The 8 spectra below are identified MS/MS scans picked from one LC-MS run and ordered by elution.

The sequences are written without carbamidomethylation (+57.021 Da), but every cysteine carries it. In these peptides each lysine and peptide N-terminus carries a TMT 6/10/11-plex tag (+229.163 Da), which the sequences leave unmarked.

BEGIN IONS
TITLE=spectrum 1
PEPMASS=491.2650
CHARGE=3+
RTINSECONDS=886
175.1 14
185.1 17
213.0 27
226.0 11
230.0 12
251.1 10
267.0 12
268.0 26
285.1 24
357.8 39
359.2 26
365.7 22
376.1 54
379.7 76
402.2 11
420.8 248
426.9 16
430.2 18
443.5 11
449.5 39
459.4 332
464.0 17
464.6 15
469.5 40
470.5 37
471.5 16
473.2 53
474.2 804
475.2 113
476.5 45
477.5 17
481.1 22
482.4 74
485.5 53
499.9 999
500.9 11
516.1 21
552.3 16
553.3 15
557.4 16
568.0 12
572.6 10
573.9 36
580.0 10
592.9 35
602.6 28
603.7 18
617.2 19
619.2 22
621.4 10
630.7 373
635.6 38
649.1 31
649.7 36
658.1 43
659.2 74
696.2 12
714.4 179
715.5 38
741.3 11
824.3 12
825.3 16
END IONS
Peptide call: EDQRPTGGGGLR [99%]
Molecular formula: C57[13C]4H103N20[15N]O21 | Taxon: Mus musculus | Precursor neutral mass: 1470.773 Da | Order not fixed by the main ion series: Q3-R4, P5-T6, L11-R12
Peaks accounted for:
357.8	y8++
359.2	b1
379.7	b4++
459.4	y5
474.2	b2
475.2	b2 isotope
499.9	y10++
516.1	y6
592.9	b10++
714.4	y8
715.5	y8 isotope

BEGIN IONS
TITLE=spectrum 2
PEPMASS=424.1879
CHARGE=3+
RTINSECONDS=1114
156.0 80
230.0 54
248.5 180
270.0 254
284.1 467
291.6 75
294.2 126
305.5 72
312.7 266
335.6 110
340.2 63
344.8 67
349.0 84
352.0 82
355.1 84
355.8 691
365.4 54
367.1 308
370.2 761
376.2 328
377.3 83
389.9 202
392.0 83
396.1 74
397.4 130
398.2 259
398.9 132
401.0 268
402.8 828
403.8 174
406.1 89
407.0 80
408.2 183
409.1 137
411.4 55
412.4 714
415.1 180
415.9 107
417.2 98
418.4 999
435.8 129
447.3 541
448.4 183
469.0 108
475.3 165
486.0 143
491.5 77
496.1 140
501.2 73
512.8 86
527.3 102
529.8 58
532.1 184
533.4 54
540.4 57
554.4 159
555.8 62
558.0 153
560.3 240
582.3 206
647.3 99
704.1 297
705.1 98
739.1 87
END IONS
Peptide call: HEAGDMMGGH [99%]
Molecular formula: C48[13C]4H80N15[15N]O17S2 | Taxon: Mus musculus | Precursor neutral mass: 1269.542 Da | Order not fixed by the main ion series: none
Peaks accounted for:
156.0	y1
248.5	b2++
270.0	y3
284.1	b3++
312.7	b4++
367.1	b1
370.2	b5++
401.0	y4
418.4	parent-H2O+++
435.8	b6++
496.1	b2
501.2	b7++
529.8	b8++
532.1	y5
704.1	y7
705.1	y7 isotope

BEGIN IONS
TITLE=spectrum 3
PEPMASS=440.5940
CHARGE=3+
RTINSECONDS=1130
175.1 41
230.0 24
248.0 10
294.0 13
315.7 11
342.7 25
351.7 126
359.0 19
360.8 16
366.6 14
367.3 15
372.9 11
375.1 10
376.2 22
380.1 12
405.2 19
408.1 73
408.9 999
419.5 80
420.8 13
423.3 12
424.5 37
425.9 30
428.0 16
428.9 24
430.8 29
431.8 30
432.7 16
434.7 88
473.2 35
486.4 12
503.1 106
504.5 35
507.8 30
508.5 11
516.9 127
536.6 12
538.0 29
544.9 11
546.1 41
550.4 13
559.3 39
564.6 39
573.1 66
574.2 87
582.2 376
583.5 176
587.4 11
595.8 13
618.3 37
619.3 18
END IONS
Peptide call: KDDQSIR [99%]
Molecular formula: C50[13C]8H100N14[15N]2O18 | Taxon: Mus musculus | Precursor neutral mass: 1318.760 Da | Order not fixed by the main ion series: K1-D2, Q4-S5
Peaks accounted for:
175.1	y1
351.7	b2++
434.7	parent-H2O+++
503.1	y4
516.9	b5++
618.3	y5
619.3	y5 isotope

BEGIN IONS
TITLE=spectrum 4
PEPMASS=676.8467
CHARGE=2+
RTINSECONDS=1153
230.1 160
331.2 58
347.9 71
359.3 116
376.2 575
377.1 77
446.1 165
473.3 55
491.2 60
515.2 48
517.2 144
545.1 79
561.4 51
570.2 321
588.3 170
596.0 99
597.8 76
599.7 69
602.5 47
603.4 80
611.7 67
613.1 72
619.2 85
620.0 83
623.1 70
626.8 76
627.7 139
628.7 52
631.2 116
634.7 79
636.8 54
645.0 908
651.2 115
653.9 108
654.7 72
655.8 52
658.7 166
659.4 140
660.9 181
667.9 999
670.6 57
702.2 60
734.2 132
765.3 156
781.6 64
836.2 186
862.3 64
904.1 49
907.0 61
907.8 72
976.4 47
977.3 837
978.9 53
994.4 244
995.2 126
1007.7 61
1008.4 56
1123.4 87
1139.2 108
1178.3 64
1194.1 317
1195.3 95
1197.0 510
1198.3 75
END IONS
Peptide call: ESAANCDK [99%]
Molecular formula: C49[13C]8H95N13[15N]2O20S | Taxon: Mus musculus | Precursor neutral mass: 1351.679 Da | Order not fixed by the main ion series: none
Peaks accounted for:
331.2	a1
359.3	b1 or y1-NH3
376.2	y1
377.1	y1 isotope
446.1	b2
473.3	y2-H2O
491.2	y2
517.2	b3
570.2	b4-H2O
588.3	b4
651.2	y3
667.9	parent-H2O++
702.2	b5
765.3	y4
836.2	y5
862.3	b6
976.4	y7-H2O
977.3	b7
994.4	y7
995.2	y7 isotope

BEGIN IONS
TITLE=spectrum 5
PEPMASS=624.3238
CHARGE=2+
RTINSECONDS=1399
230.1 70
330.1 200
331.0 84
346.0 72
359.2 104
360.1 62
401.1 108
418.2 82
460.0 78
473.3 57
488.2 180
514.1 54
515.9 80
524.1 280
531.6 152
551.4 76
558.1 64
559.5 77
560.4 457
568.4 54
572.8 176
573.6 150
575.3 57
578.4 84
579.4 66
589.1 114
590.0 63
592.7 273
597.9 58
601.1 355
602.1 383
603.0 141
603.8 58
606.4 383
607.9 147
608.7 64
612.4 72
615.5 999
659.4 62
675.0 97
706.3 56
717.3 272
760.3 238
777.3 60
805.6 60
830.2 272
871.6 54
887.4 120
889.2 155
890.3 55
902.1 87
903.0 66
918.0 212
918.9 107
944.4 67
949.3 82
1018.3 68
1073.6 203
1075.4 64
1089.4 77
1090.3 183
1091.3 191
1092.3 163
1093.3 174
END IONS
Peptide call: EETQIGGER [99%]
Molecular formula: C48[13C]4H87N14[15N]O20 | Taxon: Mus musculus | Precursor neutral mass: 1246.633 Da | Order not fixed by the main ion series: none
Peaks accounted for:
330.1	y6++
359.2	b1
401.1	y4-NH3
418.2	y4
488.2	b2
514.1	y5-NH3
589.1	b3
615.5	parent-H2O++
659.4	y6
717.3	b4
760.3	y7
830.2	b5
887.4	b6
889.2	y8
890.3	y8 isotope
944.4	b7
1073.6	b8

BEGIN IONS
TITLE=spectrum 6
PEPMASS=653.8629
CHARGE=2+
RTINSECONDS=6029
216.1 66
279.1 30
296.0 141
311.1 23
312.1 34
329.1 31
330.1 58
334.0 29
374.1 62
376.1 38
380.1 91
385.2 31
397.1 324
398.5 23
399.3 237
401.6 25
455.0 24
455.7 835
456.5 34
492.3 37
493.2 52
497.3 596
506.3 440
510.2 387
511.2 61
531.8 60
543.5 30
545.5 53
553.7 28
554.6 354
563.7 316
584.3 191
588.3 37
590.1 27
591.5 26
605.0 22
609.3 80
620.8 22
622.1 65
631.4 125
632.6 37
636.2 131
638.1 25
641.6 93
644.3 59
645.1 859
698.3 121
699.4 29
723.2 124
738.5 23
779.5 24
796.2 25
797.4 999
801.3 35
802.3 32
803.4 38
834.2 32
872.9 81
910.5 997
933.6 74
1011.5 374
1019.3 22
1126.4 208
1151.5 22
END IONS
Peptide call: GSPLGGVITNY [99%]
Molecular formula: C56[13C]4H96N13[15N]O18 | Taxon: Mus musculus | Precursor neutral mass: 1305.711 Da | Order not fixed by the main ion series: G1-S2, P3-L4, N10-Y11
Peaks accounted for:
279.1	y2-NH3
296.0	y2
374.1	b2
380.1	y3-NH3
397.1	y3
492.3	y4-H2O
493.2	y4-NH3
510.2	y4
511.2	y4 isotope
584.3	b4
609.3	y5
645.1	parent-H2O++
698.3	b6
699.4	b6 isotope
723.2	y7
779.5	b7-H2O
797.4	b7
910.5	b8
933.6	y9
1011.5	b9

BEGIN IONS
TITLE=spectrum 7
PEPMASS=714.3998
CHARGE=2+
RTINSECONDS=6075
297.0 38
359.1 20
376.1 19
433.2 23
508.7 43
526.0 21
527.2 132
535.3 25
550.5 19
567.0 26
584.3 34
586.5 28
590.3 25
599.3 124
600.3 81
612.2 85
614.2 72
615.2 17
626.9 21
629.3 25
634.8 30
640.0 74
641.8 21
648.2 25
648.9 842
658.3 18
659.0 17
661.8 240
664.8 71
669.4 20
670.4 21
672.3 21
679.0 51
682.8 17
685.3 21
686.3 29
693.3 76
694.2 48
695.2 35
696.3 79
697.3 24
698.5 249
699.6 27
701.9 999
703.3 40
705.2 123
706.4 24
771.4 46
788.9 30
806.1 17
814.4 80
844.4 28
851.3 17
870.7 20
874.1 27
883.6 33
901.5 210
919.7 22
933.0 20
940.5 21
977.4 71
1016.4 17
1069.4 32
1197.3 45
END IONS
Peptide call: EGPSLTSPAQVL [99%]
Molecular formula: C60[13C]4H107N14[15N]O21 | Taxon: Mus musculus | Precursor neutral mass: 1426.785 Da | Order not fixed by the main ion series: E1-S4, L5-T6, P8-L12
Peaks accounted for:
527.2	y5
600.3	b4
614.2	y6
615.2	y6 isotope
685.3	a5
705.2	parent-H2O++
814.4	b6
901.5	b7

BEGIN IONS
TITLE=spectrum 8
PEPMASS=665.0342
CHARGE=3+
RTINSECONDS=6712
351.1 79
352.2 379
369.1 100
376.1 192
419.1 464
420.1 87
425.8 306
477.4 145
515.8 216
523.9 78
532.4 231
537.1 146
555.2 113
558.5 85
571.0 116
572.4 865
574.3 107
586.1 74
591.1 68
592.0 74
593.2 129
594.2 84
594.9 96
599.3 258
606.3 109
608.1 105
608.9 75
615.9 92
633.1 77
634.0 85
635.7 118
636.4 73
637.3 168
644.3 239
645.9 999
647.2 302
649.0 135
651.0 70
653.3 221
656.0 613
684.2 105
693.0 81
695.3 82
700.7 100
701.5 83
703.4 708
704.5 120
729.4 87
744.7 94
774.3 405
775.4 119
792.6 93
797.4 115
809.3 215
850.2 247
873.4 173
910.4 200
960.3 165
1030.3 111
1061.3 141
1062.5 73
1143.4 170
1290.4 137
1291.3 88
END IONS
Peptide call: TIDDLNEIFPETK [99%]
Molecular formula: C84[13C]8H147N17[15N]2O29 | Taxon: Mus musculus | Precursor neutral mass: 1992.081 Da | Order not fixed by the main ion series: T1-E7
Peaks accounted for:
352.2	y4++
376.1	y1
425.8	y5++
477.4	y2
515.8	b7++
572.4	b8++
606.3	y3
645.9	b9++
703.4	y4
704.5	y4 isotope
809.3	b12++
850.2	y5
1030.3	b7
1143.4	b8
1290.4	b9
1291.3	b9 isotope

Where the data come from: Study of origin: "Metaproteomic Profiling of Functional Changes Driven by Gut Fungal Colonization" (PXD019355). organism=Mus musculus. Cleaved with trypsin. Spectra from Orbitrap Fusion Lumos, fragmentation method CID. MS2 resolution: low (0.5 m/z tolerance).